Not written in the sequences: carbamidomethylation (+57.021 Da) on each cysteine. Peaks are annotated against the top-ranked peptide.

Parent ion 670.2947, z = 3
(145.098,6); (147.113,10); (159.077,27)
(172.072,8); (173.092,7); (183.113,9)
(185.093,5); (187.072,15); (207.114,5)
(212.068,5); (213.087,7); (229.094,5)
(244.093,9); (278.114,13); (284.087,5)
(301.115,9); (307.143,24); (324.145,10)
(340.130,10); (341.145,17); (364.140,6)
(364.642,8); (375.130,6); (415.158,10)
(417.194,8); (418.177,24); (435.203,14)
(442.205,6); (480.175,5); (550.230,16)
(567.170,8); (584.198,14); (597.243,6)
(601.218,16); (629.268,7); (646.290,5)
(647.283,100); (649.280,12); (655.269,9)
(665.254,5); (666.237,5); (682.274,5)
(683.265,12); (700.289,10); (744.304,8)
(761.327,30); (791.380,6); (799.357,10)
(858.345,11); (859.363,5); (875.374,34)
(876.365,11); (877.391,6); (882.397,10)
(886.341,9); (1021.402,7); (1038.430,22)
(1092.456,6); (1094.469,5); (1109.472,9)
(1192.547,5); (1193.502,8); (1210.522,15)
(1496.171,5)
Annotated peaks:
y1 +K	147.113
y2 +C	307.143
y3 +Q	435.203
y4 +D	550.230
y5 +P	647.283
y5++	324.145
y6 +N	761.327
y7 +N	875.374
y8 +Y	1038.430
y9 +A	1109.472
y10 +T	1210.522
b2 +DA	187.072
b3 +N	301.115
b6 +GNE	601.218
b7 +V	700.289
b8 +V	799.357
y3-H2O	417.194
y3-NH3	418.177
y5-H2O	629.268
y6-NH3	744.304
y7-NH3	858.345
y8-NH3	1021.402
y9-NH3	1092.456
y10-NH3	1193.502
y10-NH3++	597.243
y11-H2O++	646.290
b3-NH3	284.087
b4-H2O	340.130
b6-NH3	584.198
b7-H2O	682.274
b7-NH3	683.265
b9-H2O	882.397
a2	159.077
TA-CO internal	145.098
NG internal	172.072
TA internal	173.092
PD-CO internal	185.093
PD internal	213.087
NN internal	229.094
NE internal	244.093
YN internal	278.114
PDQ internal	341.145
NGNE internal	415.158
Proposed sequence: DANGNEVVTAYNNPDQCK (confident, 99%)
Modified residues: only the fixed ones; Calculated monoisotopic mass: 2007.8592 Da; Precursor mass error: +1.5 ppm; Bonds covered: 14 of 17; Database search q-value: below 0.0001; Order not shown by the fragments: D1-A2, G4-E6

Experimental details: Protease used: trypsin. Fragmentation by HCD.